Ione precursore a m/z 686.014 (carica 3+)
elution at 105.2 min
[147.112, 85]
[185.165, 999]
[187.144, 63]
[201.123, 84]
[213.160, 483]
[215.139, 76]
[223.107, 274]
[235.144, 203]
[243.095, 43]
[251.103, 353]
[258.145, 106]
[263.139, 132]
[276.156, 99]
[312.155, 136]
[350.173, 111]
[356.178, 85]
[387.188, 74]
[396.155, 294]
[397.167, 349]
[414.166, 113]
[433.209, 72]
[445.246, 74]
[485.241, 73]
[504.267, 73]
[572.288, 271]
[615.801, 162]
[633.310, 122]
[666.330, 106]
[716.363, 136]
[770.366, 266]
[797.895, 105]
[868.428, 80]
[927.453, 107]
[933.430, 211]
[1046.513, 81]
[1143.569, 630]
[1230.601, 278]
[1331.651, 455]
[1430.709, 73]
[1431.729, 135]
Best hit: LVYSYVTSPLYHEVEEK
Conf.: 99%
PTMs: none
Explained intensity: 81%
Backbone bonds with an ion: 12 of 16
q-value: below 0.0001
Taxon: Bdellovibrio bacteriovorus
Neutral mass: 2055.020 Da
Order not fixed by the main ion series: L1-V2, Y3-Y5, V14-E15
Ions assigned: 147.112 = y1 | 185.165 = a2 | 201.123 = internal-VT | 213.160 = b2 | 223.107 = internal-YS-CO | 235.144 = internal-VY-CO | 251.103 = internal-YS | 258.145 = y2-H2O | 263.139 = internal-VY | 276.156 = y2 | 350.173 = internal-VYS | 387.188 = y3-H2O | 396.155 = internal-YSY-H2O | 414.166 = internal-YSY | 445.246 = b4-H2O | 504.267 = y4 | 572.288 = y9++ | 615.801 = y10++ | 633.310 = y5 | 666.330 = y11++ | 770.366 = y6 | 933.430 = y7 | 1046.513 = y8 | 1143.569 = y9 | 1230.601 = y10 | 1331.651 = y11 | 1430.709 = y12

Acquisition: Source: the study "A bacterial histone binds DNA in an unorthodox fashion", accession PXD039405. The sample: organism: Bdellovibrio bacteriovorus; material: cells; extract: whole cell extract; method: Q Exactive, HCD, 120 min gradient. The digest was prepared with trypsin. The spectra were recorded with HCD fragmentation.